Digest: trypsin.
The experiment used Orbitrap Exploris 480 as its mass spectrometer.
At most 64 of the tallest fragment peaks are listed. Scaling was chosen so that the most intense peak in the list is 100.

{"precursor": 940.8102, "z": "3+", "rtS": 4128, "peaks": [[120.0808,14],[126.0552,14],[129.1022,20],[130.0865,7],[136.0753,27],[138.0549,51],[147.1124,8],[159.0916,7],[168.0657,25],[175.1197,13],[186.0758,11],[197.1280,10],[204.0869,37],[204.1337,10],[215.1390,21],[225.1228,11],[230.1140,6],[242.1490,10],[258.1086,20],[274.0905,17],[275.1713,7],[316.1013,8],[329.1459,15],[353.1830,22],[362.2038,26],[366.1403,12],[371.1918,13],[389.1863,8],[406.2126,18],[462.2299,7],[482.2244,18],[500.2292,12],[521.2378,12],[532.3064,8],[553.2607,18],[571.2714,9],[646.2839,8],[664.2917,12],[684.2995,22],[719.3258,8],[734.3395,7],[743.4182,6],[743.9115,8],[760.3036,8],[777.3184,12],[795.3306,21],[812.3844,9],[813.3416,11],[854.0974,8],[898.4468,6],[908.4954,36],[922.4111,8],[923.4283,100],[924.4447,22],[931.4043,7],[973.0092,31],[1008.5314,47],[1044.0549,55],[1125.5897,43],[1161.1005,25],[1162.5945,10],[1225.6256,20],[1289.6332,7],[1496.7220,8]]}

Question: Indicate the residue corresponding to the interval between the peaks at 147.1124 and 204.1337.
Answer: Gap of 57.0213 observed, consistent with residue mass 57.0215 for glycine (G).

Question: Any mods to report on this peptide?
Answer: No, nothing to report.

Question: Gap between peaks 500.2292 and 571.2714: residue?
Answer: Observed difference: 71.0422. Matching residue: alanine (A). Residue mass: 71.0371.

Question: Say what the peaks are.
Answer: 147.1124 is y1, 204.1337 is y2, 275.1713 is y3, 362.2038 is y4, 532.3064 is y6, 743.4182 is y15^2, 908.4954 is y19^2, 973.0092 is y20^2, 1008.5314 is y21^2, 1044.0549 is y22^2, 1125.5897 is y23^2, 1161.1005 is y24^2, 1225.6256 is y25^2, 1289.6332 is y26^2, 371.1918 is b3, 500.2292 is b4, 571.2714 is b5, 734.3395 is b6, 129.1022 is y1-H2O, 130.0865 is y1-NH3, 225.1228 is b2-H2O, 353.1830 is b3-H2O, 482.2244 is b4-H2O, 553.2607 is b5-H2O, 215.1390 is a2, 230.1140 is GTA internal, 242.1490 is LQ internal, 258.1086 is QE internal, 329.1459 is QEA internal, 136.0753 is immonium Y

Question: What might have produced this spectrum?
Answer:
1. ELQEAYAAEGTATGRPQLMLSAAVSAGK 99%

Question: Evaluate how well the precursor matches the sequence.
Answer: The calculated value is m/z 940.8114, and the resulting error is -1.3 ppm.

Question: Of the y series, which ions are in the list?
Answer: y1, y2, y3, y4, y6, y15, y19, y20, y21, y22, y23, y24, y25 and y26.

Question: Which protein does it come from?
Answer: chitinase (A0A8C4EXT0), residues 161 to 188 (shared; other genes: 5).

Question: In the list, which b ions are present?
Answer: b3, b4, b5 and b6.